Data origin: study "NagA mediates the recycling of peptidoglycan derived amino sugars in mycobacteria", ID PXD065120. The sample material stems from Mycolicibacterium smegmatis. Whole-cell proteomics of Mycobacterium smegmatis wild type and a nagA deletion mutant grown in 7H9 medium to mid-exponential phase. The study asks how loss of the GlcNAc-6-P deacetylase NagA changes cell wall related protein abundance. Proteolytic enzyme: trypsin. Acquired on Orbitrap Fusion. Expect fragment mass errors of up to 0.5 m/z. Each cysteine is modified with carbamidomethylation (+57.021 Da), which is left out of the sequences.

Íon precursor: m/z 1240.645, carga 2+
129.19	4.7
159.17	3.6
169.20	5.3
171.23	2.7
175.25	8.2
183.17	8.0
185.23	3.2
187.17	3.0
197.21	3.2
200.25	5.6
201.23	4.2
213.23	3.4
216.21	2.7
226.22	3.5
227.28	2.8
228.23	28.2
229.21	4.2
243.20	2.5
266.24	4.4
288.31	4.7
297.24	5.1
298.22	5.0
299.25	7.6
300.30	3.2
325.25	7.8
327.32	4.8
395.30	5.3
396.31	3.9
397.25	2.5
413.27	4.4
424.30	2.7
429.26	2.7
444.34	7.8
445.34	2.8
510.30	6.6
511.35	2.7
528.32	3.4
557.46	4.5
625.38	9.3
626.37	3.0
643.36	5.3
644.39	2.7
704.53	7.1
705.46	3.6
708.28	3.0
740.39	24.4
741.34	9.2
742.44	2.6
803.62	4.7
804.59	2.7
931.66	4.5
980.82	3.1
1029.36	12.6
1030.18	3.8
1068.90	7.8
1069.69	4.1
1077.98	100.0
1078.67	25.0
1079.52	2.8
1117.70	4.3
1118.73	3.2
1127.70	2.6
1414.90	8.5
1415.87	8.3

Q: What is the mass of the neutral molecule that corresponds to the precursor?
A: That works out to 2479.275 Da: (m/z − 1.00728) × 2.

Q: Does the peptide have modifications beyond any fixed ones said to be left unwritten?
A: No modifications to list.

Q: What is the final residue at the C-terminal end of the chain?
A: R, that is, arginine.

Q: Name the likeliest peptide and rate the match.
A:
  AGVVPPAEDDDPAEWKVFLGVLR (99%)

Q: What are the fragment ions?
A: y19(2+) = 1077.98, b3 = 228.23, y18(2+) = 1029.36, y12 = 1414.90, y12 13C = 1415.87, y1 = 175.25, y4 = 444.34, a4 = 299.25, y6 = 704.53, a3 = 200.25, b4 = 327.32, y7 = 803.62, b2 = 129.19, y2 = 288.31, y5 = 557.46, y8 = 931.66, y9 = 1117.70, y6 13C = 705.46, imm(W) = 159.17, y9 13C = 1118.73, y4 13C = 445.34, y7 13C = 804.59, b5 = 424.30

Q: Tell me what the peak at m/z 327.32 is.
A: The peak at m/z 327.32 comes from b4, that is, the first 4 residues (AGVV), charge 1+.